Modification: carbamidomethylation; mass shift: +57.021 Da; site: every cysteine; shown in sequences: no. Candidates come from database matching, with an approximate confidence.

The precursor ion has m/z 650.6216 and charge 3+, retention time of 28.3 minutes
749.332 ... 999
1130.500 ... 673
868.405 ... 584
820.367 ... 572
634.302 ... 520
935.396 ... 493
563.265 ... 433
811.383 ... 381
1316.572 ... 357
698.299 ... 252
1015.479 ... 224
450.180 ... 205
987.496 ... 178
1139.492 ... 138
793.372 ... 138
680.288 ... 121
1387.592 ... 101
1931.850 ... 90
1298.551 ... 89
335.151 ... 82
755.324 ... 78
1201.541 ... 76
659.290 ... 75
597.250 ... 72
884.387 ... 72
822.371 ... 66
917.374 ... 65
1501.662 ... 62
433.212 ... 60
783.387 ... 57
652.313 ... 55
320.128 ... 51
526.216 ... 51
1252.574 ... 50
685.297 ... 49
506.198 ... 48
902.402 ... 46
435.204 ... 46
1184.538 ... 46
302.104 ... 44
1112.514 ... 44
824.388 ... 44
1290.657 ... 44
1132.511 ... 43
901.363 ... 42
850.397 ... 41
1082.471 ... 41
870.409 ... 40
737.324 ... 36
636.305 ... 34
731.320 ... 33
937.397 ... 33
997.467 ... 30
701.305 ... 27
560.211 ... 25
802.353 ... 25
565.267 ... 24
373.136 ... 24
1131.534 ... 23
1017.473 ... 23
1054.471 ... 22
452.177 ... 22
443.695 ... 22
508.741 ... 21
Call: LDHCATLGFDADALDCR (confident)
Molecular formula: C80H124N24O29S2 | Backbone bonds with an ion: 12 of 16 | Observed mass: 1948.843 Da
Fragment matches: [(320.128, "internal-GFD"), (335.151, "y2"), (373.136, "internal-DADA"), (433.212, "internal-LGFD"), (450.180, "y3"), (526.216, "b4"), (563.265, "y4"), (597.250, "b5"), (634.302, "y5"), (680.288, "b6-H2O"), (685.297, "b13-H2O²⁺"), (698.299, "b6"), (731.320, "y6-H2O"), (749.332, "y6"), (783.387, "a7"), (793.372, "b7-H2O"), (802.353, "y7-H2O"), (811.383, "b7"), (820.367, "y7"), (850.397, "b8-H2O"), (868.405, "b8"), (935.396, "y8"), (997.467, "b9-H2O"), (1015.479, "b9"), (1082.471, "y9"), (1130.500, "b10"), (1139.492, "y10"), (1201.541, "b11"), (1252.574, "y11"), (1298.551, "b12-H2O"), (1316.572, "b12"), (1387.592, "b13")]

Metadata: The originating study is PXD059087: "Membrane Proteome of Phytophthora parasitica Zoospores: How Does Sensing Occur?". Taxon: Phytophthora nicotianae. Experimental condition: material: zoospore flagella membrane fraction; time: zoospore stage; medium: V8 liquid medium, then 2% water agar for 7 days, zoospores released in water; extract: membrane-enriched (Mem-PER), SDS-PAGE gel band in-gel tryptic digest. Cleavage enzyme: trypsin. Note that the instrument was timsTOF Pro.